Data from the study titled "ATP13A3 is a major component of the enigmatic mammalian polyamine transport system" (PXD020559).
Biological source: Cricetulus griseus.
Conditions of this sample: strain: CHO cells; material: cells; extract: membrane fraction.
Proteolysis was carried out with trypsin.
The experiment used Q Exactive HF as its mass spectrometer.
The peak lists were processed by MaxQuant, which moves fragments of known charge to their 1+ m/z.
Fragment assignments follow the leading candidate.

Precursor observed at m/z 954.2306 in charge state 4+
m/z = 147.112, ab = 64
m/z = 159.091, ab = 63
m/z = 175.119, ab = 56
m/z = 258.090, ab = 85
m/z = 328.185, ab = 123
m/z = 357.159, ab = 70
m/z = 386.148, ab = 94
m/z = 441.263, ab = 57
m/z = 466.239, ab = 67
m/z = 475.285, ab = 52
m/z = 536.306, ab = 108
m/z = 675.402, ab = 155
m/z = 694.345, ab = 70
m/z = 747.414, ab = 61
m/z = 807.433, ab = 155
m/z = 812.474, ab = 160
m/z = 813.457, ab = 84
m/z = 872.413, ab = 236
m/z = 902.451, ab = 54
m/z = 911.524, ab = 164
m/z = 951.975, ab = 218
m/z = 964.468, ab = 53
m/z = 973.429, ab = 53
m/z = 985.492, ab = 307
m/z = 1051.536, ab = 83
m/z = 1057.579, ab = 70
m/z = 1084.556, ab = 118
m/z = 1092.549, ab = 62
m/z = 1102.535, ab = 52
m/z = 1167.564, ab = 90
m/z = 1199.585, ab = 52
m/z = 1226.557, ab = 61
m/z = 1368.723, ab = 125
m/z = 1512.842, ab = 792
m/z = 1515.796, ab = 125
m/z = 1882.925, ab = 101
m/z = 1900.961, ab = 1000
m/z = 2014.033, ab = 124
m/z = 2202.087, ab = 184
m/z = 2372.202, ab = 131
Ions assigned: 147.112 y1 +K | 475.285 y4 +QSL | 675.402 y6 +SL | 812.474 y7 +H | 911.524 y8 +V | 1368.723 y12 | 1515.796 y13 +F | 902.451 y15^2 +C(+57.02)Q | 1900.961 y16 +P | 2014.033 y17 +L | 2202.087 y19 +TS | 2372.202 y21 +GL | 1167.564 y30^3 | 872.413 b7 | 985.492 b8 +I | 1084.556 b9 +V | 1199.585 b10 +D | 1882.925 y16-18 | 1092.549 y19-18^2 | 258.090 int. PC(+57.02) | 328.185 int. IVD | 386.148 int. PC(+57.02)Q | 466.239 int. HSLQ | 159.091 imm(W)
What it could be:
1. LAEKEDWIVDNEGLTSLPC(+57.02)QFEQSIVHSLQSLK | 99%
Molecular formula: C168H265N43O56S
Theoretical neutral mass: 3812.8931 Da
Share of listed intensity explained: 65%
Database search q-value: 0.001
Precursor neutral mass: 3812.893 Da
Stretches of unproven order: L1-E3, K4-W7, N11-E12, G13-L14, T15-S16, C19-Q20, E22-I25, S28-L29, Q30-L32